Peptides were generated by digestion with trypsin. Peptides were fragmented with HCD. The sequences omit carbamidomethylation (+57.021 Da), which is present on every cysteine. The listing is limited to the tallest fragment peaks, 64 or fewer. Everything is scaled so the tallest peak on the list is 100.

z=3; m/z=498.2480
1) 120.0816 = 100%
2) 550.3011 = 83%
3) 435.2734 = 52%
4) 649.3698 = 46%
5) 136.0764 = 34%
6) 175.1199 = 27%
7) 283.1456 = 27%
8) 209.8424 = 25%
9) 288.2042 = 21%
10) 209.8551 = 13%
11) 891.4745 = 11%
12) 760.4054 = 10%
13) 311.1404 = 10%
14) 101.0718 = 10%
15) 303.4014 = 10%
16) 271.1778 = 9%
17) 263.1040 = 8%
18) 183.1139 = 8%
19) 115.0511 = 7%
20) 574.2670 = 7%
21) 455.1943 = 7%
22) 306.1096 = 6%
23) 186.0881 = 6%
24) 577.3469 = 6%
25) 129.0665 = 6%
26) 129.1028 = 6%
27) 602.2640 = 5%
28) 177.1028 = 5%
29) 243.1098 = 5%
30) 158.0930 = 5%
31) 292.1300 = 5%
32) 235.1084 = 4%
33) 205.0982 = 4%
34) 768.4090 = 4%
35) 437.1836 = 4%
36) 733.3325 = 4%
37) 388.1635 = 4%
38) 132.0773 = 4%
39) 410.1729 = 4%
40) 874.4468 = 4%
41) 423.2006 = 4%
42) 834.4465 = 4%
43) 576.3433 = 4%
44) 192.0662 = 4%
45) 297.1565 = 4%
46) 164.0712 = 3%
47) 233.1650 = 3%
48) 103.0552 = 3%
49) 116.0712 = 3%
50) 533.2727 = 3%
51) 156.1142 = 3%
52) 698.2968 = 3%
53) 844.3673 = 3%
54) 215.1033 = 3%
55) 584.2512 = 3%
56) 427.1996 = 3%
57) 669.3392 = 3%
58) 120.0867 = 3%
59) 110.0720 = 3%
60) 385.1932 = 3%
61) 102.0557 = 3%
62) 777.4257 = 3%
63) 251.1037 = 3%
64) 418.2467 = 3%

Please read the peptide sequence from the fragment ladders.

At charge 3+, a precursor m/z of 498.2480 gives a neutral mass of 1491.722 Da.

y-ion series, C-terminus onward, starting at 19.018 (water plus a proton):
y1 175.1199: +156.1021 = R
y2 288.2042: +113.0843 = L/I
y3 435.2734: +147.0692 = F
y4 550.3011: +115.0277 = D
y5 649.3698: +99.0687 = V
y6 777.4257: +128.0559 = Q
y7 834.4465: +57.0208 = G
y8 891.4745: +57.0280 = G
MH+ minus the last y ion: 601.25 = a gap of unknown composition

b-ion ladder, read starting at the N-terminus, from a single proton (1.007):
b2 311.1404: +310.1331 = maybe F + Y; order not shown
b4 455.1943: +144.0539 = maybe G + S; order not shown
b5 602.2640: +147.0697 = F
b? 844.3673: +242.1033 = maybe N + Q; order not shown

Partial sequence: <310.1331><144.0539>FGGQVDFLR. Read L as L or I.

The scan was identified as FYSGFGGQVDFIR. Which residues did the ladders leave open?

FY accounts for the 310.1331 gap (calc. 310.132).
SG accounts for the 144.0539 gap (calc. 144.053).
Whole peptide: calculated 1491.715 Da, measured 1491.722.

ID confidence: 99%
Explained peaks: [(101.0718, "imm Q"), (115.0511, "internal GG"), (120.0816, "imm F"), (136.0764, "imm Y"), (158.0930, "y1-NH3"), (175.1199, "y1"), (177.1028, "internal GF-CO"), (186.0881, "internal GQ"), (205.0982, "internal GF"), (215.1033, "internal VD"), (235.1084, "internal DF-CO"), (243.1098, "internal GGQ"), (251.1037, "internal YS"), (263.1040, "internal DF"), (271.1778, "y2-NH3"), (283.1456, "a2"), (288.2042, "y2"), (292.1300, "internal SGF"), (311.1404, "b2"), (418.2467, "y3-NH3"), (427.1996, "a4"), (435.2734, "y3"), (437.1836, "b4-H2O"), (455.1943, "b4"), (533.2727, "y4-NH3"), (550.3011, "y4"), (574.2670, "a5"), (584.2512, "b5-H2O"), (602.2640, "b5"), (649.3698, "y5"), (698.2968, "b7-H2O"), (760.4054, "y6-NH3"), (777.4257, "y6"), (834.4465, "y7"), (844.3673, "b8"), (874.4468, "y8-NH3"), (891.4745, "y8")]